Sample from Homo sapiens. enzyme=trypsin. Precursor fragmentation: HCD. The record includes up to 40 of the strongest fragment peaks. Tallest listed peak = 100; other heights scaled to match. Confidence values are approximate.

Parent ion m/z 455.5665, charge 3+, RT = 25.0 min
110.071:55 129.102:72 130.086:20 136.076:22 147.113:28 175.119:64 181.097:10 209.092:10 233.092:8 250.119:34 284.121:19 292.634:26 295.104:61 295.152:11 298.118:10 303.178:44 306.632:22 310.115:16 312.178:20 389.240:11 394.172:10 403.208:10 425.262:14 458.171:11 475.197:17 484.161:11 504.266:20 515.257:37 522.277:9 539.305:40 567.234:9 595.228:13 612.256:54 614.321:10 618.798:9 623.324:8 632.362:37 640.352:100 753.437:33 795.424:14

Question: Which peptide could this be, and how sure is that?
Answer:
- [Carbamyl]-KMGDHLTNLHR (0.99)

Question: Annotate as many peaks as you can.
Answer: y(5)+ (640.352); y(1)+ (175.119); imm(H) (110.071); b(5)+ (612.256); y(4)+ (539.305); y(6)+ (753.437); b(5)++ (306.632); y(2)+ (312.178); b(4)+ (475.197); int(GDH) (310.115); y(3)+ (425.262); b(5)-NH3+ (595.228); b(4)-NH3+ (458.171); y(2)-NH3+ (295.152); b(5)-NH3++ (298.118); y(4)-NH3+ (522.277); y(5)-NH3+ (623.324)